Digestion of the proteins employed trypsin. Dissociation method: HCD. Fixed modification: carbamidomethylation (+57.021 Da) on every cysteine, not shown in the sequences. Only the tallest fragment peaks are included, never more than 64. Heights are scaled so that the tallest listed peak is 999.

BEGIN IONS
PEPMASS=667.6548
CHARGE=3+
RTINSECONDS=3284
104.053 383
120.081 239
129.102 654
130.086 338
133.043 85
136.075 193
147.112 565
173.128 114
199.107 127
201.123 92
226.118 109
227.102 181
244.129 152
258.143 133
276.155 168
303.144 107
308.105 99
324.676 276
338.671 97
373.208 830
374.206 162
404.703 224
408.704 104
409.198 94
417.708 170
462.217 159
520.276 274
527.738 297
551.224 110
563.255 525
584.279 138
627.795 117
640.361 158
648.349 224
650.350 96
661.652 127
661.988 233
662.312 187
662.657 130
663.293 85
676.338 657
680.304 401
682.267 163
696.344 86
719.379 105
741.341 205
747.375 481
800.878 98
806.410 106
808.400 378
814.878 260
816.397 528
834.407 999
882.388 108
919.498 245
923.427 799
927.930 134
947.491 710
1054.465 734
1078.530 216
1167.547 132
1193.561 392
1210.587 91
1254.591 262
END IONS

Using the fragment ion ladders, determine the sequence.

Precursor m/z 667.6548 at 3+ works out to 1999.943 Da neutral mass.

y series from the C-terminal end, starting value H2O + H+ (19.018):
y1 147.112: +128.094 = K
y2 276.155: +129.043 = E
y3 373.208: +97.053 = P
y4 520.276: +147.068 = F
y5 680.304: +160.028 = C(+57.02)
y6 808.400: +128.096 = K
y7 923.427: +115.027 = D
y8 1054.465: +131.038 = M
y9 1167.547: +113.082 = L/I
y10 1254.591: +87.044 = S
From the final y ion to the full peptide (MH+): 746.36 = unidentified residues

b series, N-terminal residue first, counted from a proton (1.007):
b? 563.255: +562.248 = unidentified residues
b? 676.338: +113.083 = L/I
b? 747.375: +71.037 = A
b? 834.407: +87.032 = S
b? 947.491: +113.084 = L/I
b? 1078.530: +131.039 = M
b? 1193.561: +115.031 = D

What the steps support is {562.248}LASLMDKCFPEK; they leave the rest open. Mass does not tell L from I, so L stands for either.

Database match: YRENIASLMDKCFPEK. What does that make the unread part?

562.248 Da is YREN, whose residues add up to 562.250.
Peptide mass: 1999.950 Da (calculated).

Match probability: 99%
Marked peaks:
imm M 104.053
imm F 120.081
y1-18 129.102
y1-17 130.086
imm C(cam) 133.043
imm Y 136.075
y1 147.112
internal-SL-28 173.128
internal-PE-28 199.107
internal-SL 201.123
internal-PE 227.102
internal-DK 244.129
y2-18 258.143
y2 276.155
b2-17 303.144
internal-CF 308.105
b5^2 338.671
y3 373.208
y6^2 404.703
b7-18^2 408.704
b7-17^2 409.198
b7^2 417.708
y7^2 462.217
y4 520.276
y8^2 527.738
internal-DKCF 551.224
b4 563.255
y9^2 584.279
y10^2 627.795
p-18^3 661.652
p-18^3 13C 661.988
b5 676.338
y5 680.304
a6 719.379
b12^2 741.341
b6 747.375
a7 806.410
y6 808.400
b13^2 814.878
b7-18 816.397
b7 834.407
a8 919.498
y7 923.427
b15^2 927.930
b8 947.491
y8 1054.465
b9 1078.530
y9 1167.547
b10 1193.561
y10 1254.591